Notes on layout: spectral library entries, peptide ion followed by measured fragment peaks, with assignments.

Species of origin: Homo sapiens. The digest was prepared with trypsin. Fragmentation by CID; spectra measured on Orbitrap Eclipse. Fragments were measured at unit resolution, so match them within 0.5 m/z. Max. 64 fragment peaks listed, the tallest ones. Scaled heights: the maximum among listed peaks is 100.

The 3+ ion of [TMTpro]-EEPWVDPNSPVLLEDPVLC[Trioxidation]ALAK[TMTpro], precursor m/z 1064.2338
945.5 ; intensité 100.0 "b5"
451.3 ; intensité 47.1 "y1"
522.4 ; intensité 46.8 "y2"
946.6 ; intensité 43.7 "b5 iso1"
1166.8 ; intensité 41.6 "y8"
1281.7 ; intensité 35.7 "y9"
563.3 ; intensité 32.1 "b2"
1167.8 ; intensité 25.9
1358.7 ; intensité 24.8 "b9"
635.5 ; intensité 21.9 "y3"
857.5 ; intensité 20.1 "y5"
846.4 ; intensité 19.3 "b4"
965.5 ; intensité 19.3
1554.8 ; intensité 18.2 "b11"
1410.8 ; intensité 17.7 "y10"
1370.9 ; intensité 16.4 "b22++"
778.1 ; intensité 16.3 "b11++"
1282.7 ; intensité 16.3 "y9 iso1"
1359.7 ; intensité 15.4 "b9 iso1"
723.4 ; intensité 14.7
523.3 ; intensité 14.1 "y2 iso1"
834.6 ; intensité 13.7 "b12++"
1555.8 ; intensité 13.6 "b11 iso1"
1335.5 ; intensité 13.6 "b21++"
1523.8 ; intensité 13.6 "y11"
1781.0 ; intensité 12.3 "b13"
1667.9 ; intensité 12.1 "b12"
1271.7 ; intensité 11.8 "b8"
1392.8 ; intensité 11.5 "y10-H2O"
1910.0 ; intensité 10.4 "b14"
434.3 ; intensité 10.0 "b1"
680.0 ; intensité 9.8 "b9++"
970.6 ; intensité 9.7 "y6"
724.3 ; intensité 9.6
1911.0 ; intensité 9.6 "b14 iso1"
1724.8 ; intensité 9.4
890.8 ; intensité 9.2
955.6 ; intensité 9.2 "b14++"
1279.0 ; intensité 9.1 "b20++"
706.5 ; intensité 8.7 "y4"
947.6 ; intensité 8.5
966.4 ; intensité 8.5
836.5 ; intensité 8.3
891.6 ; intensité 8.1
1046.4 ; intensité 7.9
1524.9 ; intensité 7.9 "y11 iso1"
1782.0 ; intensité 7.6 "b13 iso1"
1158.9 ; intensité 7.2
1795.9 ; intensité 7.2
1168.8 ; intensité 7.1
452.4 ; intensité 7.1 "y1 iso1"
524.1 ; intensité 7.0
1411.7 ; intensité 7.0 "y10 iso1"
667.5 ; intensité 6.8
1111.8 ; intensité 6.8
1004.7 ; intensité 6.8
847.5 ; intensité 6.7 "b4 iso1"
1796.8 ; intensité 6.5
1371.8 ; intensité 6.4
1637.0 ; intensité 6.4 "y12"
850.5 ; intensité 6.3
1668.9 ; intensité 6.3 "b12 iso1"
1080.6 ; intensité 6.2
1243.7 ; intensité 6.1
Confidence: 90%